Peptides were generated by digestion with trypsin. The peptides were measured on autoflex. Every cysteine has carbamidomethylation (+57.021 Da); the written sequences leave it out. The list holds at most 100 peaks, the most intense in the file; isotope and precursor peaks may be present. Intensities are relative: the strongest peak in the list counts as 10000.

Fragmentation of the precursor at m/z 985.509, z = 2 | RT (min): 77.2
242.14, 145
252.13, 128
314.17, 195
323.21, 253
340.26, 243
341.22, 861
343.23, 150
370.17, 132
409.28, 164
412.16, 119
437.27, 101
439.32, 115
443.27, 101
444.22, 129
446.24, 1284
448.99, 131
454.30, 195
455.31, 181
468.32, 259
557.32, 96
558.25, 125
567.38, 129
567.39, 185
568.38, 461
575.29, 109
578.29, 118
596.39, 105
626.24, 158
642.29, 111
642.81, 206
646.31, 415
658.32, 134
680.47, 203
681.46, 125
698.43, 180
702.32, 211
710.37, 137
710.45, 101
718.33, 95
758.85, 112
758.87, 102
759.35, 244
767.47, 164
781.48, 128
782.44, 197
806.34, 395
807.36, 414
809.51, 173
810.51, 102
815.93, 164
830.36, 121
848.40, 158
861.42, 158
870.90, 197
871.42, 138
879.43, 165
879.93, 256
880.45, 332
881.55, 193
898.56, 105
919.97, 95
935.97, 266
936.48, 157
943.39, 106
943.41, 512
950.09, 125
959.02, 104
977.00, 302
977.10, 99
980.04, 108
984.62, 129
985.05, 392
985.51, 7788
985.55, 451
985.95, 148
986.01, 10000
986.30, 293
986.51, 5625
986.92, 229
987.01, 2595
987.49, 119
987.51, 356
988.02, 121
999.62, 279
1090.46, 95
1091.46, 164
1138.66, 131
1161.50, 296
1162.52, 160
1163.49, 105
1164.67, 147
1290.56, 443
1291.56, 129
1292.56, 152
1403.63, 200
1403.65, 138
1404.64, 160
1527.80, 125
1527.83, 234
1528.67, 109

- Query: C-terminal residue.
  R, that is, arginine.

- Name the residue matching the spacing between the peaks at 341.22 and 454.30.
  The spacing comes out at 113.08. That corresponds to leucine or isoleucine (L/I), residue mass 113.08.

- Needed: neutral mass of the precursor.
  Multiplying (m/z − 1.00728) by 2 gives a neutral mass of 1969.003 Da.

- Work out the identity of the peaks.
  314.17 = int(LEA), 323.21 = b3-H2O, 341.22 = b3, 437.27 = b4-NH3, 446.24 = y4, 454.30 = b4, 468.32 = int(LQLL), 558.25 = y5-NH3, 567.38 = b5, 575.29 = y5, 646.31 = y6, 680.47 = b6, 702.32 = y12(2+), 758.87 = y13(2+), 806.34 = y7, 809.51 = b7, 810.51 = b7 iso1, 879.43 = y15(2+), 879.93 = y15(2+) iso1, 935.97 = y16(2+), 936.48 = y16(2+) iso1, 943.41 = y8, 977.00 = prec-NH3(2+), 985.51 = prec(2+), 986.01 = prec(2+) iso1, 986.51 = prec(2+) iso2, 987.01 = prec(2+) iso3, 1090.46 = y9, 1161.50 = y10, 1162.52 = y10 iso1, 1164.67 = b10, 1290.56 = y11, 1291.56 = y11 iso1, 1292.56 = y11 iso2, 1403.63 = y12, 1404.64 = y12 iso1

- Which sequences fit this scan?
  VLQLLLEAFHCAEPSSR (prob. 99%)

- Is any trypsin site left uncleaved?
  Missed sites: 0.

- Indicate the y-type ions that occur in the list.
  y4, y5, y6, y7, y8, y9, y10, y11, y12, y13, y15 and y16.